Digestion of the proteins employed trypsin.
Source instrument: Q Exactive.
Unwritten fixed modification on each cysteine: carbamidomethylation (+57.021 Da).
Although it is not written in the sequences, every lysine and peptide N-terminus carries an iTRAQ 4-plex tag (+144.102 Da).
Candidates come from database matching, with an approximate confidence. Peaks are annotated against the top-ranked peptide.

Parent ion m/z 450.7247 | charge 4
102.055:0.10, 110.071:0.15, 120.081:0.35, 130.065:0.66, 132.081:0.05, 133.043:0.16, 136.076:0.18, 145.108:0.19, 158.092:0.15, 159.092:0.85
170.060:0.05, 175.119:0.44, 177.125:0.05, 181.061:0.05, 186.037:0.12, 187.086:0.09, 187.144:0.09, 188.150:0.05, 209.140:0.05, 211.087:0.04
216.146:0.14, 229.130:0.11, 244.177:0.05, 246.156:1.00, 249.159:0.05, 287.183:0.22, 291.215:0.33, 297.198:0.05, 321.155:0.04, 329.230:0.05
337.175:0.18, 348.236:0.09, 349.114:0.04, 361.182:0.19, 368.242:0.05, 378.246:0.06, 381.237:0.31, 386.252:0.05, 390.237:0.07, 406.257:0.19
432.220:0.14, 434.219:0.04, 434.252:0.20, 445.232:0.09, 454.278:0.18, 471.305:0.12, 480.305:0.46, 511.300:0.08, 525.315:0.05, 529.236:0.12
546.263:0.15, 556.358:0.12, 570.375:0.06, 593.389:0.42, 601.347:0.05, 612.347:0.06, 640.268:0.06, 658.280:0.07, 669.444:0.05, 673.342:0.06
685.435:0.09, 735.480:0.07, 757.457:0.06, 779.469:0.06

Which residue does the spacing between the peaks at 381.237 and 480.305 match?
The gap equals 99.068 and corresponds to valine (V), which has a residue mass of 99.068.

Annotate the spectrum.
[(102.055, "immonium E"), (110.071, "immonium H"), (133.043, "immonium C(cam)"), (145.108, "tag ion"), (158.092, "y1-NH3+"), (159.092, "immonium W"), (175.119, "y1+"), (229.130, "y2-NH3+"), (244.177, "b1+"), (246.156, "y2+"), (297.198, "b4++"), (361.182, "y3+"), (381.237, "b2+"), (390.237, "b5++"), (432.220, "y4+"), (480.305, "b3+"), (529.236, "y5-NH3+"), (546.263, "y5+"), (593.389, "b4+"), (658.280, "y6-NH3+"), (779.469, "b5+")]

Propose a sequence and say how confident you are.
VHVLWWCENADAR
Match confidence: high, 99%

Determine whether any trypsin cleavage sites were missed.
Zero missed sites.

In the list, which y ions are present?
y1, y2, y3, y4 and y5.

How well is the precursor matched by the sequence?
Against the calculated m/z of 450.7247, the error is +0.1 ppm.

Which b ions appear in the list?
b1, b2, b3, b4 and b5.